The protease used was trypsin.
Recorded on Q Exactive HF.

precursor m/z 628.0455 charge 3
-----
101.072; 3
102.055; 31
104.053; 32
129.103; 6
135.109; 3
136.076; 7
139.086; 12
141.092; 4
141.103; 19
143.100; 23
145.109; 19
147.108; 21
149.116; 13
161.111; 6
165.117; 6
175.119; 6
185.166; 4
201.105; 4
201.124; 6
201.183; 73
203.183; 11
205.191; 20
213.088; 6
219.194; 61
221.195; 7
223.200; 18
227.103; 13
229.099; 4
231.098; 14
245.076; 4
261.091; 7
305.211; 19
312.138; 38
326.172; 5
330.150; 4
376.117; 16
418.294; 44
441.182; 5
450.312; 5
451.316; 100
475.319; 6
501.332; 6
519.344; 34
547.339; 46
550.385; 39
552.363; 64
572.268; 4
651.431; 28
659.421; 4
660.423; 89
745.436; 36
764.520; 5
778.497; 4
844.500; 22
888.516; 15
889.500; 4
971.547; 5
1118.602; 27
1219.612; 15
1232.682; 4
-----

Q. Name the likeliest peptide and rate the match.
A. (itraq8)-LELPMTEIVTK(itraq8)
Probability: 99%

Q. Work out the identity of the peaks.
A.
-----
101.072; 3 n/a
102.055; 31 imm(E)
104.053; 32 imm(M)
129.103; 6 n/a
135.109; 3 n/a
136.076; 7 n/a
139.086; 12 n/a
141.092; 4 n/a
141.103; 19 n/a
143.100; 23 n/a
145.109; 19 n/a
147.108; 21 n/a
149.116; 13 n/a
161.111; 6 n/a
165.117; 6 n/a
175.119; 6 n/a
185.166; 4 n/a
201.105; 4 internal PM-28
201.124; 6 internal VT
201.183; 73 n/a
203.183; 11 n/a
205.191; 20 n/a
213.088; 6 internal TE-18
219.194; 61 n/a
221.195; 7 n/a
223.200; 18 n/a
227.103; 13 n/a
229.099; 4 internal PM
231.098; 14 internal TE
245.076; 4 n/a
261.091; 7 n/a
305.211; 19 tag ion
312.138; 38 n/a
326.172; 5 n/a
330.150; 4 n/a
376.117; 16 n/a
418.294; 44 b1
441.182; 5 n/a
450.312; 5 n/a
451.316; 100 y1
475.319; 6 n/a
501.332; 6 n/a
519.344; 34 a2
547.339; 46 b2
550.385; 39 n/a
552.363; 64 y2
572.268; 4 internal PMTEI
651.431; 28 y3
659.421; 4 n/a
660.423; 89 b3
745.436; 36 n/a
764.520; 5 y4
778.497; 4 n/a
844.500; 22 n/a
888.516; 15 b5
889.500; 4 n/a
971.547; 5 b6-18
1118.602; 27 b7
1219.612; 15 n/a
1232.682; 4 n/a
-----
Probable co-eluting peptide: (itraq8)-LTPEVMEDLVK(itraq8) (3+, m/z 628.03): y2 550.385, b4 745.436, y4 778.497, b5 844.500, b8 1219.612